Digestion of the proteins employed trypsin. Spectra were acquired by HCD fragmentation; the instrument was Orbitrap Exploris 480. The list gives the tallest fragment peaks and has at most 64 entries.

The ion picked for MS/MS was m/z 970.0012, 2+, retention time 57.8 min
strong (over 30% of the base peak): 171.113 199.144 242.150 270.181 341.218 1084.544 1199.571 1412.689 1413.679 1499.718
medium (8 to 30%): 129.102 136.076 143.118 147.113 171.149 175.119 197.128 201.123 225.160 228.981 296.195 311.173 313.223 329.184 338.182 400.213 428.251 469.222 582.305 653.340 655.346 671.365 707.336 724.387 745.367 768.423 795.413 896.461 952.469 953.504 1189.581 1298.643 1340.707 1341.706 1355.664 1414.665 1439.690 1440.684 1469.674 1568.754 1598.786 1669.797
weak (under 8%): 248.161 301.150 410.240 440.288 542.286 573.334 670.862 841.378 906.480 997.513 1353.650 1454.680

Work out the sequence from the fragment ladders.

The neutral mass is 1937.988 Da for the 2+ precursor at m/z 970.0012.

y-ion series, C-terminus onward, starting at 19.018 (water plus a proton):
y1 175.119: +156.101 = R
y2 338.182: +163.063 = Y
y3 469.222: +131.040 = M
y4 582.305: +113.083 = L/I
y5 653.340: +71.035 = A
y6 724.387: +71.047 = A
y7 795.413: +71.026 = A
y8 896.461: +101.048 = T
y9 997.513: +101.052 = T
y10 1084.544: +87.031 = S
y11 1199.571: +115.027 = D
y12 1298.643: +99.072 = V
y13 1355.664: +57.021 = G
y14 1412.689: +57.025 = G
y15 1499.718: +87.029 = S
y16 1598.786: +99.068 = V
Gap between the last y ion and the whole peptide (MH+): 340.21 = a gap of unknown composition

b series (read from the N-terminus; start 1.007, a proton):
b2 199.144: +198.137 = a gap consistent with V + V
b3 270.181: +71.037 = A
b4 341.218: +71.037 = A
b5 440.288: +99.070 = V

So far the sequence reads <198.137>AAVSGGVDSTTAAALMYR, with masses in place of the unread parts. Read L as L or I.

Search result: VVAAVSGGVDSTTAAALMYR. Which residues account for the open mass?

198.137 = VV (calculated 198.137)
Peptide mass: 1937.988 Da (calculated).

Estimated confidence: 99%
Explained peaks: y1 = 175.119; y2 = 338.182; y3 = 469.222; y4 = 582.305; y5 = 653.340; y6 = 724.387; y7 = 795.413; y8 = 896.461; y9 = 997.513; y10 = 1084.544; y11 = 1199.571; y12 = 1298.643; y13 = 1355.664; y14 = 1412.689; y15 = 1499.718; y16 = 1598.786; b2 = 199.144; b3 = 270.181; b4 = 341.218; b5 = 440.288; a2 = 171.149; a4 = 313.223; int(VA-28) = 143.118; int(VA) = 171.113; int(VAA) = 242.150; int(VSGG) = 301.150; int(AAVS) = 329.184; Y immonium = 136.076